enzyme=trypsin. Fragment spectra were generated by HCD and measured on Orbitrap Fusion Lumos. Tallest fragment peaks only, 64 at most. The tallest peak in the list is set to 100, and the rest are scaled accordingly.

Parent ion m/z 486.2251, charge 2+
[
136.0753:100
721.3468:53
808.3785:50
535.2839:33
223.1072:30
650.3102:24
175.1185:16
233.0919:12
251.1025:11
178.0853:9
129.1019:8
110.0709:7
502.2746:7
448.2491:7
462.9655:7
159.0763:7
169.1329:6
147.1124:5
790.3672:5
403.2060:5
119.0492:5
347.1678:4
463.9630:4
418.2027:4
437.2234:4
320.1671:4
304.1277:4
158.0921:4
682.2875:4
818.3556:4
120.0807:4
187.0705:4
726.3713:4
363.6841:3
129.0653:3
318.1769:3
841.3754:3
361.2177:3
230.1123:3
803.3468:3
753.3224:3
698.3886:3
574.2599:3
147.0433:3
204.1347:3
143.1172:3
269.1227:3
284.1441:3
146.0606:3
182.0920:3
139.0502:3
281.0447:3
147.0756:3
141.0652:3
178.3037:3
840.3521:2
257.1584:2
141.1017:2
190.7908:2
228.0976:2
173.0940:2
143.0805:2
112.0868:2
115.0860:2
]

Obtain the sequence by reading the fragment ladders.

For precursor m/z 486.2251 and charge 2+: neutral mass 970.436 Da.

For the y series, read from the C-terminus and start from water plus a proton (19.018):
y1 175.1185: +156.1007 = R
y ion 361.2177: +186.0992 = a gap that fits W, or S + V (order open)
y ion 448.2491: +87.0314 = S
y ion 535.2839: +87.0348 = S
y ion 650.3102: +115.0263 = D
y ion 721.3468: +71.0366 = A
y ion 808.3785: +87.0317 = S
Intact peptide (MH+) less the final y ion: 163.06 = Y

The steps fix YSADSS<186.0992>R, where a mass stands for residues that they leave open.

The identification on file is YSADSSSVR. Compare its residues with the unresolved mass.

- SV: calculated 186.100, observed 186.0992
Its calculated mass is 970.436 Da, and the precursor gives 970.436.

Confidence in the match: confident, 99%
Assigned peaks: y1 at 175.1185 | y3 at 361.2177 | y4 at 448.2491 | y5 at 535.2839 | y6 at 650.3102 | y7 at 721.3468 | y8 at 808.3785 | b2 at 251.1025 | y1-NH3 at 158.0921 | y2-NH3 at 257.1584 | y8-H2O at 790.3672 | b2-H2O at 233.0919 | b3-H2O at 304.1277 | a2 at 223.1072 | SA-H2O internal at 141.0652 | SA internal at 159.0763 | AD internal at 187.0705 | immonium R-NH3 at 112.0868 | immonium Y at 136.0753